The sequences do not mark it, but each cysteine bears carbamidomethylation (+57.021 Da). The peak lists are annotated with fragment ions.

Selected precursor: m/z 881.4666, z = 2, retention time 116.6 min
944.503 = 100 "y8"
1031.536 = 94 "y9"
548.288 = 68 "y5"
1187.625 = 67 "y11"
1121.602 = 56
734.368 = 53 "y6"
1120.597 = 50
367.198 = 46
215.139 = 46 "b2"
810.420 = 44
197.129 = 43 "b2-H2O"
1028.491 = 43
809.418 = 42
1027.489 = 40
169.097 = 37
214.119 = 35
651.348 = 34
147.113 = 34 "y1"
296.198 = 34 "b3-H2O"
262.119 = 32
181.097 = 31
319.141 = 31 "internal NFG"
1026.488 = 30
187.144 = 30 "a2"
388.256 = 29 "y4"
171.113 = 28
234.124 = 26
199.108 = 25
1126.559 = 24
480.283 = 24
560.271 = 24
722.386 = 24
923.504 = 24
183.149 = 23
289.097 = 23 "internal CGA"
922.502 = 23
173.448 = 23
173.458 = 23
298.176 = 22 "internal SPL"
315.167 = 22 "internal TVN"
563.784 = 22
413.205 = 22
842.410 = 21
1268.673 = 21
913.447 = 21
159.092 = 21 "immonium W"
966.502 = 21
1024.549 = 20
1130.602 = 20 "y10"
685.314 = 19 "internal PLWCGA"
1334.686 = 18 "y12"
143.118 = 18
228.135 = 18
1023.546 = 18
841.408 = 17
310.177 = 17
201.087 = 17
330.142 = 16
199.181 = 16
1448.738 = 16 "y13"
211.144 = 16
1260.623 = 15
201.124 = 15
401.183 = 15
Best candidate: LTVNFGVSPLWCGALK, fairly confident, 90%
Mods: only the fixed ones; Formula: C82H128N20O21S; Calculated monoisotopic mass: 1760.9284 Da; Precursor error: -5.5 ppm; Share of listed intensity explained: 41%; Source protein: DUF4304 domain-containing protein (HMPREF0397_1691, D5REQ6); Residues: 59-74; Organism: Fusobacterium nucleatum; Precursor neutral mass: 1760.919 Da; Order taken from the database: L1-T2, P9-L10, G13-L15

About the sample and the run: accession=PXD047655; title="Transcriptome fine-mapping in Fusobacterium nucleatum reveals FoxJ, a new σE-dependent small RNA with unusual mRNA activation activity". Source species: Fusobacterium nucleatum subsp. nucleatum ATCC 23726. Experimental condition: strain: ATCC 23726; material: cells; genome: NZ_CP028109.1. Proteolytic enzyme: trypsin. MS2 spectra: HCD, acquired on Orbitrap Fusion.